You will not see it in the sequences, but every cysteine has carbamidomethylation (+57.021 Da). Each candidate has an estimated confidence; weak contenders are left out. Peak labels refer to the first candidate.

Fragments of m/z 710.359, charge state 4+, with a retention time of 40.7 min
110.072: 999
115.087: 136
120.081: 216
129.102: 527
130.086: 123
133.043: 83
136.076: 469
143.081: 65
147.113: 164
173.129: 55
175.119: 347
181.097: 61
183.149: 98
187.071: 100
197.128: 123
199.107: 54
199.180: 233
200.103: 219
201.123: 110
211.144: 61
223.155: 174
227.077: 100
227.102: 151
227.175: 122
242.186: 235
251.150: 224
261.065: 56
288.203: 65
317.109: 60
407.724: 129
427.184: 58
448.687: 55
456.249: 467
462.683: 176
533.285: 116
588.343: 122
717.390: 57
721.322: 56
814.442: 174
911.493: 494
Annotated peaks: 175.119: y(1), 588.343: y(5), 717.390: y(6), 814.442: y(7), 407.724: y(7) 2+, 911.493: y(8), 456.249: y(8) 2+, 261.065: b(2), 462.683: b(8) 2+, 183.149: int. LP-CO, 199.107: int. PE-CO, 211.144: int. LP, 223.155: int. LH-CO, 227.102: int. PE, 251.150: int. LH, 110.072: immonium H, 133.043: immonium C(cam), 136.076: immonium Y
Best candidate: [Carbamyl]-GCGPEKDHVYLQLHHLPPEQLATR, probability 35%
Neutral mass: 2837.407 Da

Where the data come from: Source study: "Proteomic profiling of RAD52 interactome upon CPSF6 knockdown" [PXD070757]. The specimen is from Homo sapiens. Proteolysis: trypsin. Fragment spectra were generated by HCD and measured on Q Exactive.